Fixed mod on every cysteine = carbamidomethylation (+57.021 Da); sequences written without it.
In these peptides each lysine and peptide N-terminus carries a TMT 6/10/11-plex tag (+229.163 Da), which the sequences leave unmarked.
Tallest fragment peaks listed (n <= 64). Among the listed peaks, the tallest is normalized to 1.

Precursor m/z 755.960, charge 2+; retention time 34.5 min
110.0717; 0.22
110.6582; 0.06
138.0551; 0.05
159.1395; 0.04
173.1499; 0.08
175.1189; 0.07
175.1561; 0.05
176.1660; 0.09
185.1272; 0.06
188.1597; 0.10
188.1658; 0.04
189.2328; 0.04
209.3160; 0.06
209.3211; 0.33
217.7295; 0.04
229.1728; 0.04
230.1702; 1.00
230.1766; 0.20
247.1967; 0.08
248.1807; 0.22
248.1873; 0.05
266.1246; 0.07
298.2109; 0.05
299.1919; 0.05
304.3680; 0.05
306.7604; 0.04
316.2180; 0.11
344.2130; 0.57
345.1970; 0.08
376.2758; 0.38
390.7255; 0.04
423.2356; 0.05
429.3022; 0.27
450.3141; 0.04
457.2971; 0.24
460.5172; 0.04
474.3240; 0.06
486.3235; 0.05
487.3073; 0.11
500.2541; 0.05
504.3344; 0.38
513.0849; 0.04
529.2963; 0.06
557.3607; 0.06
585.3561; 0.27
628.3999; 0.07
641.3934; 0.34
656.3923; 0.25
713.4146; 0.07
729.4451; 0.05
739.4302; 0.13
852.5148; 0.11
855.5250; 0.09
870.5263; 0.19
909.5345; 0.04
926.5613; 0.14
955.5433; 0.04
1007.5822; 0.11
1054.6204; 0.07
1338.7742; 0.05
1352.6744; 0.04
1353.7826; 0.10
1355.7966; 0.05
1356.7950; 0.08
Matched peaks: 376.2758 y1 | 504.3344 y2 | 641.3934 y3 | 855.5250 y5 | 926.5613 y6 | 1054.6204 y7 | 344.2130 b1 | 457.2971 b2 | 585.3561 b3 | 656.3923 b4 | 870.5263 b6 | 1007.5822 b7 | 486.3235 y2-18 | 487.3073 y2-17 | 909.5345 y6-17 | 739.4302 b5-18 | 852.5148 b6-18 | 316.2180 a1 | 429.3022 a2 | 557.3607 a3 | 628.3999 a4 | 266.1246 int. HQ | 423.2356 int. ATLH | 110.0717 Imm-H | 230.1702 whole tag
Proposed peptide: NIQATLHQK (prob. 0.99)
Molecular formula: C61[13C]8H117N17[15N]2O18 | Monoisotopic mass: 1509.9033 Da | Explained intensity: 66% | Bond coverage: 7 of 8 | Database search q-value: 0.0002 | Source protein: Early endosome antigen 1 (EEA1, Q15075) | Residues: 334-342 | Observed mass: 1509.905 Da | Residues the ladder does not order: T5-L6

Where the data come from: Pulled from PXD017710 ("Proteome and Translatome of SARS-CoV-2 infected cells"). Species: Homo sapiens. The protease here was trypsin. MS/MS on Q Exactive HF, fragmentation by HCD.